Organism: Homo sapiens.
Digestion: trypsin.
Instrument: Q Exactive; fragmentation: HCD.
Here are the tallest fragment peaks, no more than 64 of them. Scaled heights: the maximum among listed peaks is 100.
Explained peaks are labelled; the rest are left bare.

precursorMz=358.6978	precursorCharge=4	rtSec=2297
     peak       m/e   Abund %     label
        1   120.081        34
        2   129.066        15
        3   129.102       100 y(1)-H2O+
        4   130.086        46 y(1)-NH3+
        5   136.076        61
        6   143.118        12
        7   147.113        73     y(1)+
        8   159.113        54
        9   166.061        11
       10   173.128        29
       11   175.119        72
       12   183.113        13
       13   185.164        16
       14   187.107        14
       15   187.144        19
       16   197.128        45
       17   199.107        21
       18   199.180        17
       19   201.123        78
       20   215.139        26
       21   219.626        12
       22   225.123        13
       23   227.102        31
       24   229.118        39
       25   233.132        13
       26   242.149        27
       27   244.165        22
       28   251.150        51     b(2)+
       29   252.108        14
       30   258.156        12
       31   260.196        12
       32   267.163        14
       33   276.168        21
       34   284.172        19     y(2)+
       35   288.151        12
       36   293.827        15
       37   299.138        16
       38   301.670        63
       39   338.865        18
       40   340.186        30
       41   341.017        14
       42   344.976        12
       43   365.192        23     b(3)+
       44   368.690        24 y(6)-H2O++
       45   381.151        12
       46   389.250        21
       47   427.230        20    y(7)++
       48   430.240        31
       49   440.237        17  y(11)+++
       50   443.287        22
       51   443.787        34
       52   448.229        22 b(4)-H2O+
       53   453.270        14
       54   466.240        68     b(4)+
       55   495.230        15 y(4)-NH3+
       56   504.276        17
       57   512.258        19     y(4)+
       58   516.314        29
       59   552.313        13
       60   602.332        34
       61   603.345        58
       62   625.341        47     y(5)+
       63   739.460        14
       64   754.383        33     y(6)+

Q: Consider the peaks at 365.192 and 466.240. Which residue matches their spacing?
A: The gap amounts to 101.048; the matching residue is threonine (T) at residue mass 101.048.

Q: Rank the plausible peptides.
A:
  LHNTIVEINNHK: 99%

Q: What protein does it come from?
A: Structural maintenance of chromosomes protein 4 (SMC4, Q9NTJ3), residues 887 to 898.

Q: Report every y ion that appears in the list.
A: y1, y2, y4, y5, y6, y7 and y11.

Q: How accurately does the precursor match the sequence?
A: The calculated m/z comes out at 358.6980, for an error of -0.6 ppm.

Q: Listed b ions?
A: b2, b3 and b4.